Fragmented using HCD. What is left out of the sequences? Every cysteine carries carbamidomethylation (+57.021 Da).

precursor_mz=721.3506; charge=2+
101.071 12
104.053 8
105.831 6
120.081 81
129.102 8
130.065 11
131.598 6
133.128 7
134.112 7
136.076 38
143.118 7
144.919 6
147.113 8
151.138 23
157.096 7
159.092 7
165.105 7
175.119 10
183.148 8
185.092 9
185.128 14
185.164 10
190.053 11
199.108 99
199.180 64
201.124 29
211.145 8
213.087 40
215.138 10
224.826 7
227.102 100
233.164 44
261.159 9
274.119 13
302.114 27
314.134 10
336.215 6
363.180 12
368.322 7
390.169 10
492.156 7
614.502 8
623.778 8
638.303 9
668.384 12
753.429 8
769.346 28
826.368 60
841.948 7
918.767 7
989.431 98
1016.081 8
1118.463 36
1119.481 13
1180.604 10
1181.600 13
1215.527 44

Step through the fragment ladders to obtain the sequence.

From precursor m/z 721.3506 and charge 2+, the neutral mass comes to 1440.687 Da.

y ladder (C-terminus first), start = water + proton (19.018):
y1 175.119: +156.101 = R
y3 363.180: +188.061 = a gap, perhaps G + M, or S + T
y5 638.303: +275.123 = a gap, perhaps F + Q, or K + M(+15.99)
y6 769.346: +131.043 = M
y7 826.368: +57.022 = G
y8 989.431: +163.063 = Y
y9 1118.463: +129.032 = E
y10 1215.527: +97.064 = P
From the last y ion up to MH+: 226.17 = a mass that would fit L/I + L/I

What the steps support is [gap 226.17]PEYGM[gap 275.123][gap 188.061]R; they leave the rest open.

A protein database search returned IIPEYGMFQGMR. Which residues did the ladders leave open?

226.17 = II (calculated 226.168)
275.123 = FQ (calculated 275.127)
188.061 = GM (calculated 188.062)
Total: 1440.689 Da calculated, 1440.687 Da from the precursor.

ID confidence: very high, 99%
Peak annotations:
175.12 → y1 +R
363.18 → y3 +GM
638.30 → y5 +FQ
769.35 → y6 +M
826.37 → y7 +G
989.43 → y8 +Y
1118.46 → y9 +E
1215.53 → y10 +P
199.18 → a2
183.15 → IP-CO internal
199.11 → PE-CO internal
211.15 → IP internal
227.10 → PE internal
101.07 → immonium Q
104.05 → immonium M
120.08 → immonium F
136.08 → immonium Y